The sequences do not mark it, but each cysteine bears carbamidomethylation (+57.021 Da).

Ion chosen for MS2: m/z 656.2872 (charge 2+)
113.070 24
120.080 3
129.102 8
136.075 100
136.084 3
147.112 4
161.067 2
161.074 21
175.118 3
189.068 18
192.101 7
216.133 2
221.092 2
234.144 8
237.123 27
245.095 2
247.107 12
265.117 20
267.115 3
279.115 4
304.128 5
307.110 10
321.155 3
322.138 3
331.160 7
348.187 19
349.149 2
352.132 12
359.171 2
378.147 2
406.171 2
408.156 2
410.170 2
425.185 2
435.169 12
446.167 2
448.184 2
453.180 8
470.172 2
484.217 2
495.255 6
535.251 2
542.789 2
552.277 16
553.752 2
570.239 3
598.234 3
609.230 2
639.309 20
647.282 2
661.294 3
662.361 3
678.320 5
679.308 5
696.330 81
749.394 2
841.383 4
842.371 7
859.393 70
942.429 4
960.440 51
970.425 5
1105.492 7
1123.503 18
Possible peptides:
* GMYTYGSGFNSK (99%)
Modifications: none; Cleavages seen: 10 of 11; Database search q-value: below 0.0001; Residues the ladder does not order: G1-M2
Matched peaks: 147.11 y(1), 234.14 y(2), 348.19 y(3), 495.26 y(4), 552.28 y(5), 639.31 y(6), 696.33 y(7), 859.39 y(8), 960.44 y(9), 1123.50 y(10), 189.07 b(2), 352.13 b(3), 453.18 b(4), 129.10 y(1)-H2O, 216.13 y(2)-H2O, 331.16 y(3)-NH3, 535.25 y(5)-NH3, 678.32 y(7)-H2O, 679.31 y(7)-NH3, 841.38 y(8)-H2O, 842.37 y(8)-NH3, 942.43 y(9)-H2O, 1105.49 y(10)-H2O, 435.17 b(4)-H2O, 598.23 b(5)-H2O, 161.07 a(2), 425.19 a(4), 647.28 parent-H2O^2+, 221.09 YG internal, 237.12 YT-CO internal, 247.11 YT-H2O internal, 265.12 YT internal, 304.13 TYG-H2O internal, 322.14 TYG internal, 349.15 FNS internal, 406.17 SGFN internal, 120.08 immonium F, 136.08 immonium Y

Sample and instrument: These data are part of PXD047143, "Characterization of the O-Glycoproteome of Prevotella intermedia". Source species: Prevotella intermedia ATCC 25611 = DSM 20706. Protease for the digest: trypsin. The mass spectrometer used for acquisition was Orbitrap Fusion Lumos.